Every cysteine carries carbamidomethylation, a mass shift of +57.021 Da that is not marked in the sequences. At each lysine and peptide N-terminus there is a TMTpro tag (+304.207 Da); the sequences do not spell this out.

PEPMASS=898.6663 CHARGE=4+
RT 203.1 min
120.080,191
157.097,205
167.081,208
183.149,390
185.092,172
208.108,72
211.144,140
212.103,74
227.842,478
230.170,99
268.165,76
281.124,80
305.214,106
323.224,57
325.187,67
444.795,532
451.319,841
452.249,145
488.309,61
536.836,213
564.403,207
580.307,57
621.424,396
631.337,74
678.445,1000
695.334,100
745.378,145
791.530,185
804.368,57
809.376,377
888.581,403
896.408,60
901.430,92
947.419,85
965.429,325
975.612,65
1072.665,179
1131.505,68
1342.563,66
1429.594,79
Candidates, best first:
1. M(+15.99)QNNSS(+79.97)PSIS(+79.97)PNTSFTSDGSPSPLGGIK - 10%
2. M(+15.99)QNNSS(+79.97)PSISPNTSFTSDGS(+79.97)PSPLGGIK - 10%
3. M(+15.99)QNNSSPS(+79.97)IS(+79.97)PNTSFTSDGSPSPLGGIK - 5%
4. M(+15.99)QNNSSPSIS(+79.97)PNTSFTSDGS(+79.97)PSPLGGIK - 5%
Precursor neutral mass: 3590.636 Da
Assignments, assuming the first:
ion	m/z
y4	678.445
y1	451.319
y6++	444.795
y6	888.581
y3	621.424
internal PL-CO	183.149
y8++	536.836
internal PS-H2O	167.081
y2	564.403
internal PS-CO	157.097
F immonium	120.080
y5	791.530
y8	1072.665
internal PS	185.092
b1	452.249
internal PL	211.144
tag ion	305.214
internal PLG	268.165
internal PN	212.103
internal PLGG	325.187
b9-NH3	1342.563
y7	975.612
y7++	488.309
b2	580.307

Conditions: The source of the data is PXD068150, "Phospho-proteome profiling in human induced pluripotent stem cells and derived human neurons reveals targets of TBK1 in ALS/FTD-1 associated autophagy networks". The sample was sourced from Homo sapiens. The sample: method: TMTpro 18-plex, Orbitrap HCD MS2. The digest was prepared with trypsin. Fragmentation was carried out by HCD.